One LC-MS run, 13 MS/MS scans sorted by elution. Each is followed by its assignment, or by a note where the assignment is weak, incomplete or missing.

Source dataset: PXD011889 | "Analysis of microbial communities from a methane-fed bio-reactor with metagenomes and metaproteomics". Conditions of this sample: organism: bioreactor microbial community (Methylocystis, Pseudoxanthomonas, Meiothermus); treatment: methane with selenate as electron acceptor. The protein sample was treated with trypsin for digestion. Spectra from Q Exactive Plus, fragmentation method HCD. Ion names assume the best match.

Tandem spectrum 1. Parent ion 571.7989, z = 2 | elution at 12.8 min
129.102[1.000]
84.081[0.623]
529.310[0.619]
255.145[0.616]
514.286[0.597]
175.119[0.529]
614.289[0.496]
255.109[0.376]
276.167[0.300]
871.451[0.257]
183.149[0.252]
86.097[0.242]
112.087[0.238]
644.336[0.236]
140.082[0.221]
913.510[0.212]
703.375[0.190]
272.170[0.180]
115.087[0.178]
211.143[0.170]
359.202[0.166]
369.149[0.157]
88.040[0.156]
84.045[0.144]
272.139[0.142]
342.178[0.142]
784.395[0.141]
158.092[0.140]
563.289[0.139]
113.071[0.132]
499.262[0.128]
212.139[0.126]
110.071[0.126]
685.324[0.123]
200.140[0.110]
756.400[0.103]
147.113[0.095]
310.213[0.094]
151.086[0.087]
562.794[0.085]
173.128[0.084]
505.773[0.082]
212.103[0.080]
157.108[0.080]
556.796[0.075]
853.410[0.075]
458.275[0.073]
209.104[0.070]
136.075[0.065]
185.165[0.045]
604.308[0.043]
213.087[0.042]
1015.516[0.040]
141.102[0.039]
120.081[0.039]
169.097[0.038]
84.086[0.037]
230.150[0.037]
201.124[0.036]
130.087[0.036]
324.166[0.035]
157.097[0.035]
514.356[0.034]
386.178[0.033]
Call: no reliable match
Precursor neutral mass: 1141.583 Da

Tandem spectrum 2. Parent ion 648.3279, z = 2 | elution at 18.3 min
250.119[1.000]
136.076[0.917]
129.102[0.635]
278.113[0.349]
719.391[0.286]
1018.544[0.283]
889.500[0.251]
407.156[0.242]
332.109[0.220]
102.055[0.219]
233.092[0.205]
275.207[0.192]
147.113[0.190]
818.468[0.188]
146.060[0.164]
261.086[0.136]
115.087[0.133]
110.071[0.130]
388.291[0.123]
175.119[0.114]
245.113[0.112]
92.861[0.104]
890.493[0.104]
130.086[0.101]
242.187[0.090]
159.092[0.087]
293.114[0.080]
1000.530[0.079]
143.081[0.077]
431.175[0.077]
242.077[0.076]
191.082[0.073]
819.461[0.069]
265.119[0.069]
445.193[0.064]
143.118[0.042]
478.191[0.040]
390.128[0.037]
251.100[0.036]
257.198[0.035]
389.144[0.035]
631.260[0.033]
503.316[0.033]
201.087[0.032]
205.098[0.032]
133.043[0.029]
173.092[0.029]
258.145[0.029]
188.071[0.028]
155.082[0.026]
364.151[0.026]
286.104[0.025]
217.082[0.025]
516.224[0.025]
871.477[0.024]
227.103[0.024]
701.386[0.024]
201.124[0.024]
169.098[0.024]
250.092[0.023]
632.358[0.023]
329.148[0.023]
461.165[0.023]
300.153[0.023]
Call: none found
Precursor neutral mass: 1294.641 Da

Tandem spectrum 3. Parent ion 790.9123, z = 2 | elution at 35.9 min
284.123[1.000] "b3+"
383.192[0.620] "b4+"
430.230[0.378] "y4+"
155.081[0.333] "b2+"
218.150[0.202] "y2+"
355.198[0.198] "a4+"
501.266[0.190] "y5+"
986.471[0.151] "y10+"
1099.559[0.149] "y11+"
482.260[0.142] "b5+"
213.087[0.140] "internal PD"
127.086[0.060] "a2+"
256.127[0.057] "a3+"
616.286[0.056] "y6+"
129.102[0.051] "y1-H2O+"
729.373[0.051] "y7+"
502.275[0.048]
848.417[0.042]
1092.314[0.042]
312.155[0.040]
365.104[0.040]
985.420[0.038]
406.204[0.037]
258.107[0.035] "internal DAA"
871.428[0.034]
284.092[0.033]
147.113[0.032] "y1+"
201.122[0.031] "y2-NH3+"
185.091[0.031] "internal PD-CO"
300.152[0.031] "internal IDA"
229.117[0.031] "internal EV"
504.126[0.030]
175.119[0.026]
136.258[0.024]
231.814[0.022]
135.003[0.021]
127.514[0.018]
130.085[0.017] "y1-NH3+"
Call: [Delta:H(2)C(2)]-AGEVVIDAAIDAPDAK
How sure: 90%
Modifications: an acetaldehyde adduct on the N-terminus | Precursor neutral mass: 1579.810 Da | Order not shown by the fragments: A1-G2, D7-A9, P13-D14

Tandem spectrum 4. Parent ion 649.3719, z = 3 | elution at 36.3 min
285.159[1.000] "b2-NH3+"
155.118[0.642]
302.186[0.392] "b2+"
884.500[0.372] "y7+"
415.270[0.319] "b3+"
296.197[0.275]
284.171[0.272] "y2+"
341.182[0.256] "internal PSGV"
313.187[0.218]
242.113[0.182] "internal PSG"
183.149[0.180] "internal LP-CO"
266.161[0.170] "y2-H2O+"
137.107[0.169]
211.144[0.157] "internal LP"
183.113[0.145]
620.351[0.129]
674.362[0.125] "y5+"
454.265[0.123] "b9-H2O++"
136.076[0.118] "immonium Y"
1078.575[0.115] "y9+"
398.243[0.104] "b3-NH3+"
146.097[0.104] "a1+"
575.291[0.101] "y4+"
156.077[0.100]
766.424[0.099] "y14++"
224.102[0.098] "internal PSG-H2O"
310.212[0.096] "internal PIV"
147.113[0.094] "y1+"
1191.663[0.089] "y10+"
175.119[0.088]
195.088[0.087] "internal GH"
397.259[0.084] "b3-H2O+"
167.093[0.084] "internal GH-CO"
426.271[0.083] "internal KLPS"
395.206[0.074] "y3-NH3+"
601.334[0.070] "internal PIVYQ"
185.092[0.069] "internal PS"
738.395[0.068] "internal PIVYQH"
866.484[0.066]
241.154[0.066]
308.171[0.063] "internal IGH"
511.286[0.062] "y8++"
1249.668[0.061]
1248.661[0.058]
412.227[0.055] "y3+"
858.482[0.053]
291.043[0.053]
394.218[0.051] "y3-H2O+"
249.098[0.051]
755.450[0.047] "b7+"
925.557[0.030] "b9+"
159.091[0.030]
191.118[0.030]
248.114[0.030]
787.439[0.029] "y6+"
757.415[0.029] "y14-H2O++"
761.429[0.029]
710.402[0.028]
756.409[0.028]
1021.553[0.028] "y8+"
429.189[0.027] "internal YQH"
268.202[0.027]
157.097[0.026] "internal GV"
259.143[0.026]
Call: [Delta:H(2)C(2)]-FKLPSGVIGHPIVYQHK
How sure: 85%
Modifications: an acetaldehyde adduct on the N-terminus | Precursor neutral mass: 1945.094 Da | Order not shown by the fragments: F1-K2, P4-V7

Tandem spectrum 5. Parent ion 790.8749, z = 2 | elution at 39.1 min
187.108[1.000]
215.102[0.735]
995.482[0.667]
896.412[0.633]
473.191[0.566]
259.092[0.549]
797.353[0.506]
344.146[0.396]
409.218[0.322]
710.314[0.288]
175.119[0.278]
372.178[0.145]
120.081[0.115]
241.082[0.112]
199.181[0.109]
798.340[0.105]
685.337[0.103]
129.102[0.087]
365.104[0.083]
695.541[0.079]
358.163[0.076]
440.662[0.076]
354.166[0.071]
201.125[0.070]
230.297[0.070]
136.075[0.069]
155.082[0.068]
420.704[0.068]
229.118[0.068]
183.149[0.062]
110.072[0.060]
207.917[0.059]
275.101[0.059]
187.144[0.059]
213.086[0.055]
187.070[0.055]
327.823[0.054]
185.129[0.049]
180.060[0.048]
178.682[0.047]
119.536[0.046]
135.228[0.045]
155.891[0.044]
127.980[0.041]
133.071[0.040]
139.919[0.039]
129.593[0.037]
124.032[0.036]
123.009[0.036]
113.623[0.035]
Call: unknown
Precursor neutral mass: 1579.735 Da

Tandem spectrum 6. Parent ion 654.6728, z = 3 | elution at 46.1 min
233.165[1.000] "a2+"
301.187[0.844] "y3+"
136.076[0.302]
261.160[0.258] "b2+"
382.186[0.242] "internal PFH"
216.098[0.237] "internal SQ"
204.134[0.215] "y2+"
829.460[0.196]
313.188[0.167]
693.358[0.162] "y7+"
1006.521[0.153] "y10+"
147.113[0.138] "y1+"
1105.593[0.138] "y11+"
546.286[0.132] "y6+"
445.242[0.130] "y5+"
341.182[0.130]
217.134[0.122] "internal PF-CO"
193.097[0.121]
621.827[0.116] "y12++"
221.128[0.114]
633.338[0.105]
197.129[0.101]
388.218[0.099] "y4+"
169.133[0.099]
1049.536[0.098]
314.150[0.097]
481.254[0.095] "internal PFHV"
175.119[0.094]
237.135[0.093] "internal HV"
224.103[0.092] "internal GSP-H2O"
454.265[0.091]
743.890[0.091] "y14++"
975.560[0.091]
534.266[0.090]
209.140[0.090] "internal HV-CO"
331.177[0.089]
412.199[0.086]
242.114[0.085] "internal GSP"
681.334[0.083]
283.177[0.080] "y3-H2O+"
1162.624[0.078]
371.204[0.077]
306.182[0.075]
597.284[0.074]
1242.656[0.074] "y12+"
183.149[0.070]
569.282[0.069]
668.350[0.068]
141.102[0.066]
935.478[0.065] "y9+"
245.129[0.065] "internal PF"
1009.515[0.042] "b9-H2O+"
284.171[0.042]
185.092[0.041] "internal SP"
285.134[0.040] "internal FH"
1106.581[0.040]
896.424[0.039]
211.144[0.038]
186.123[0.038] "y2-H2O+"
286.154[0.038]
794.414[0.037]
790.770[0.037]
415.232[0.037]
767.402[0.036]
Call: FLSQPFHVAE[Methyl]VFTGSPGK
How sure: 90%
Modifications: methylation on E10 | Precursor neutral mass: 1960.997 Da | Order not shown by the fragments: F1-L2, S3-Q4, P5-F6, E10-V11

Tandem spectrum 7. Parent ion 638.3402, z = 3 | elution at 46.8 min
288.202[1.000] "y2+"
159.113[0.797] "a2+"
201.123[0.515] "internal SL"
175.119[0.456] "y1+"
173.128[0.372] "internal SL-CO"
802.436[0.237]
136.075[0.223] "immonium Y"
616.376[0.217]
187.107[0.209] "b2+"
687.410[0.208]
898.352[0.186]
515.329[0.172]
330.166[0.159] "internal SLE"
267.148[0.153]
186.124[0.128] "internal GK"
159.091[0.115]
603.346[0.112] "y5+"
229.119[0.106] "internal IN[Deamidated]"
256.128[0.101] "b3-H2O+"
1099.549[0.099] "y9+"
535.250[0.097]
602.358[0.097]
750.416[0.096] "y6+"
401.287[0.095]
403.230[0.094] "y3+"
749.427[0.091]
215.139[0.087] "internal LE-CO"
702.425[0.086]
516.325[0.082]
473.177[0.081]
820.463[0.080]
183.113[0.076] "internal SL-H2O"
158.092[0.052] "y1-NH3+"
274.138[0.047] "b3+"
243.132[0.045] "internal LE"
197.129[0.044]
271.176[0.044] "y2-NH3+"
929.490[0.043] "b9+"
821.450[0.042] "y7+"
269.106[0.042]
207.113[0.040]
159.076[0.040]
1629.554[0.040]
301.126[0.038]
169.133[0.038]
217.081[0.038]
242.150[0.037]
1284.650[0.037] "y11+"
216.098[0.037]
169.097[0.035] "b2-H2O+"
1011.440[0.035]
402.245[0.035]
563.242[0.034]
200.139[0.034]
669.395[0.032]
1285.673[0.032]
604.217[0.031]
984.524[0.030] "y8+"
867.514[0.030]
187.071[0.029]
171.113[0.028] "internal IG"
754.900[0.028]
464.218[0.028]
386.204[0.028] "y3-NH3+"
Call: SVSLEIGKDYAFSIN[Deamidated]LR
How sure: 98%
Modifications: deamidation on N15 | Precursor neutral mass: 1911.999 Da | Order not shown by the fragments: S1-V2, L4-I6, G7-K8, S13-I14

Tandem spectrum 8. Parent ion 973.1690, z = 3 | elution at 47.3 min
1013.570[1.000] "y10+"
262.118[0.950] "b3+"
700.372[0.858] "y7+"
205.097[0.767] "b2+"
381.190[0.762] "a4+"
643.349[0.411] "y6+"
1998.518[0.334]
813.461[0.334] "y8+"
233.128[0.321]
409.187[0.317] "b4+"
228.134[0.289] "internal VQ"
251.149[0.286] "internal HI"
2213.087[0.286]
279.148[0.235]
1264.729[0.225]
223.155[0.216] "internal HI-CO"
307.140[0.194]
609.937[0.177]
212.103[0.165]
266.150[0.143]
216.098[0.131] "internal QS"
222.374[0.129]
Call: GFGFVQSNDGGKDVFVHISILGPSGVNR[Methyl]
How sure: 35%
Precursor neutral mass: 2916.485 Da

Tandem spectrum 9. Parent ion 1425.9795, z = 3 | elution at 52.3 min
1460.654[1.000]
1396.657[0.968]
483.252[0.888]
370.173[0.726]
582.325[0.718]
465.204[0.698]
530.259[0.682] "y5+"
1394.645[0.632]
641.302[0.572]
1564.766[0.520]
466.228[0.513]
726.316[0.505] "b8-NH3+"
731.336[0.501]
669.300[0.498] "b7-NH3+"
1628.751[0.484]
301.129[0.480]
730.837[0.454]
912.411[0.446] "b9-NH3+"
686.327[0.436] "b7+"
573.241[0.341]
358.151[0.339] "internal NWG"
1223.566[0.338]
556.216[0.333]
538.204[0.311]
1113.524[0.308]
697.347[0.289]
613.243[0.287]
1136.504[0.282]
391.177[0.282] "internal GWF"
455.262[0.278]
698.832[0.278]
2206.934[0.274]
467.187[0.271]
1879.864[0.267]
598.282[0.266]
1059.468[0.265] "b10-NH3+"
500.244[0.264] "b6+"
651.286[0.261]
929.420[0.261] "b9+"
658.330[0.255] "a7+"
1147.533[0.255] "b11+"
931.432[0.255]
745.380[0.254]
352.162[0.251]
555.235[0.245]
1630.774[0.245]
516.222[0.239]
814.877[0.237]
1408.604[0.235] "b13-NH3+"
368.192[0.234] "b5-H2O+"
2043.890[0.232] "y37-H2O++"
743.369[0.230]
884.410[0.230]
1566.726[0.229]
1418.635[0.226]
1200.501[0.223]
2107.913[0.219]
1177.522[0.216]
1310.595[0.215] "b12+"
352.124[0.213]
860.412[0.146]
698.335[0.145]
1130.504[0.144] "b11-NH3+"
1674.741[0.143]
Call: IGGGTNWGWFAYDPGTN[Deamidated]LIYYGSGNPAPWNETMRPGDNK as its M+1 isotope
How sure: 25%
Also possible: IGGGTNWGWFAYDPGTNLIYYGSGNPAPWN[Deamidated]ETMRPGDNK as its M+1 isotope [20%]; IGGGTNWGWFAYDPGTNLIYYGSGN[Deamidated]PAPWNETMRPGDNK as its M+1 isotope [10%]
Precursor neutral mass: 4274.917 Da (M+1 peak)

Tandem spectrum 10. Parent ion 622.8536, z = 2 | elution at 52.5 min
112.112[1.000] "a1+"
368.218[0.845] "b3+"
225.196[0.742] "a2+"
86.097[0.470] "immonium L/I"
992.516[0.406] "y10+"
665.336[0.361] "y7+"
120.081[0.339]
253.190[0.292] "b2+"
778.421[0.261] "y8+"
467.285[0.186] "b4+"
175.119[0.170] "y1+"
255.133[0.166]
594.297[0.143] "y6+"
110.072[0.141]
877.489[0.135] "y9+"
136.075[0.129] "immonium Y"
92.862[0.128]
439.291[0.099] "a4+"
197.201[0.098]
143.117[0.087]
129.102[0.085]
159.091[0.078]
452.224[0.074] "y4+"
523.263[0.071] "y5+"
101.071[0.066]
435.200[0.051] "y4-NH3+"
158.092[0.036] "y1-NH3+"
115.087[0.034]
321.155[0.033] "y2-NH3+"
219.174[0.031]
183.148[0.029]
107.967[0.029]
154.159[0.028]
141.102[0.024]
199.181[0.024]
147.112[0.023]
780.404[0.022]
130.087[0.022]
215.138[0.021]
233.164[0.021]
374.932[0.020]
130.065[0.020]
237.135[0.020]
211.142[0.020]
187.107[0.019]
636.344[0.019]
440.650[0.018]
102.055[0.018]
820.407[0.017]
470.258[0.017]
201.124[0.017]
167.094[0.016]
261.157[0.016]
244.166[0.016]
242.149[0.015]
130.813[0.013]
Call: [Delta:H(2)C(2)]-ILDVIAAAGGYR
How sure: 85%
Modifications: an acetaldehyde adduct on the N-terminus | Precursor neutral mass: 1243.693 Da | Order not shown by the fragments: I1-L2, G9-Y11

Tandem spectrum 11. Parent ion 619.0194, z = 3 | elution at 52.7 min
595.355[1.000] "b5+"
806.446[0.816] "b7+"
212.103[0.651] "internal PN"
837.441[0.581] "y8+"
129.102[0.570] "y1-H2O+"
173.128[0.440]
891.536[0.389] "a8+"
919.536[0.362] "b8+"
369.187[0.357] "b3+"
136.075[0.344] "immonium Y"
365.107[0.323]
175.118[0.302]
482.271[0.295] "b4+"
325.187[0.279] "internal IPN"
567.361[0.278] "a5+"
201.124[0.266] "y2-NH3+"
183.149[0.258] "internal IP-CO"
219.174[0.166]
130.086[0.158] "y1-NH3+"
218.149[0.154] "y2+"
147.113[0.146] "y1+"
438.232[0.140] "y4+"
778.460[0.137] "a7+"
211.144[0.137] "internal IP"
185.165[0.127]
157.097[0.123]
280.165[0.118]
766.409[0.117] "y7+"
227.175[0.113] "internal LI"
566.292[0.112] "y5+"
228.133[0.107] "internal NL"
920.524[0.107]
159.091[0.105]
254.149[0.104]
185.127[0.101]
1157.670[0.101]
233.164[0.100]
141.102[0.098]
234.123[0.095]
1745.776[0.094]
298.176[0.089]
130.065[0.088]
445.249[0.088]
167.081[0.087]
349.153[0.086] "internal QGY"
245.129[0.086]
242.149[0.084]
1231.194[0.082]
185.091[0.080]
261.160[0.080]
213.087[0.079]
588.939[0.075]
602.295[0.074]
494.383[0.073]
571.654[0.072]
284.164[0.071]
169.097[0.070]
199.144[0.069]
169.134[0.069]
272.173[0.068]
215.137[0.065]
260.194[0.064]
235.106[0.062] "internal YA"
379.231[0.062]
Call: [Delta:H(2)C(2)]-RADLIPNLVATVQGYAK
How sure: 85%
Modifications: an acetaldehyde adduct on the N-terminus | Precursor neutral mass: 1854.036 Da | Order not shown by the fragments: R1-D3, P6-N7, T11-V12, G14-Y15

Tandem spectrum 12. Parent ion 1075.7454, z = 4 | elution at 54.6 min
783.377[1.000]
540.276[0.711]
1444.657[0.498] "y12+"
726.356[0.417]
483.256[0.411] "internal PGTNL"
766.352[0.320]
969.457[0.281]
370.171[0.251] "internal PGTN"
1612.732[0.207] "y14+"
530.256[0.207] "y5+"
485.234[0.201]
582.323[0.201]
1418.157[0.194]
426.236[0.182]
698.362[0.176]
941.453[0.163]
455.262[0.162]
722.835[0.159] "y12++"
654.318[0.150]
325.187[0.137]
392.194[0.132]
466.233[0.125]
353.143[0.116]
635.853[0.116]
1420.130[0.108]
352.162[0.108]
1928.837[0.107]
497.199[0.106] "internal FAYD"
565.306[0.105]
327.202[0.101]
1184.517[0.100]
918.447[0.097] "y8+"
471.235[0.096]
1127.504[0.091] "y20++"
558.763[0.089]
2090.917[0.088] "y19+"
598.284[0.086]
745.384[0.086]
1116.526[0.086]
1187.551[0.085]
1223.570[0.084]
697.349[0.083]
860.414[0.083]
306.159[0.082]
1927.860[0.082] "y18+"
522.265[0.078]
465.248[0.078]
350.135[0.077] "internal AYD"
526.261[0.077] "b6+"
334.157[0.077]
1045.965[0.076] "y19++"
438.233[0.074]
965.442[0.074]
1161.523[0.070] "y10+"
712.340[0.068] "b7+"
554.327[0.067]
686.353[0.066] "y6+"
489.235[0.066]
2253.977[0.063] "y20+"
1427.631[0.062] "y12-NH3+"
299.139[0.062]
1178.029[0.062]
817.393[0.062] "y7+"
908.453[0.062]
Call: [Delta:H(2)C(2)]-IGGGTNWGWFAYDPGTNLIYYGSGNPAPWNETMRPGDNK
How sure: 35%
Precursor neutral mass: 4298.952 Da

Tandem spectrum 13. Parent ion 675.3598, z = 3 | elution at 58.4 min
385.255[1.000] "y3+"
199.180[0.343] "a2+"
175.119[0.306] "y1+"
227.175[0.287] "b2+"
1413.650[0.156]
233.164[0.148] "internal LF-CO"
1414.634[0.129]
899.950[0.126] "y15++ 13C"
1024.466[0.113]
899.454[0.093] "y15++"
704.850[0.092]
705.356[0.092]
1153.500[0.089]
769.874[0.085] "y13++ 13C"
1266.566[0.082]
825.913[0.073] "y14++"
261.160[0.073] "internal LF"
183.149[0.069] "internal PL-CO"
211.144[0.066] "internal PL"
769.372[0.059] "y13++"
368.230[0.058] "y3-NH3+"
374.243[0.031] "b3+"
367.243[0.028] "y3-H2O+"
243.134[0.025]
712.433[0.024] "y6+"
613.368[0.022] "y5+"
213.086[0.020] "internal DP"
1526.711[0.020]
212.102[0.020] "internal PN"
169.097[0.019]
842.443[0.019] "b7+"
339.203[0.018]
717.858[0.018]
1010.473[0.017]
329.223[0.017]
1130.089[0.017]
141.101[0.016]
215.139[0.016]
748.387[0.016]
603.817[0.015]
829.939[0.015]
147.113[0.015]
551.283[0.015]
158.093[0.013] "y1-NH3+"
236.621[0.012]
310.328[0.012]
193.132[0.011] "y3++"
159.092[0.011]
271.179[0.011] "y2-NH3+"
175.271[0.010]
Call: ILFLEGFPNMQVLDPLR plus a sodium ion in place of a proton (+21.982 Da), site not determined
How sure: 90%
Precursor neutral mass: 2023.058 Da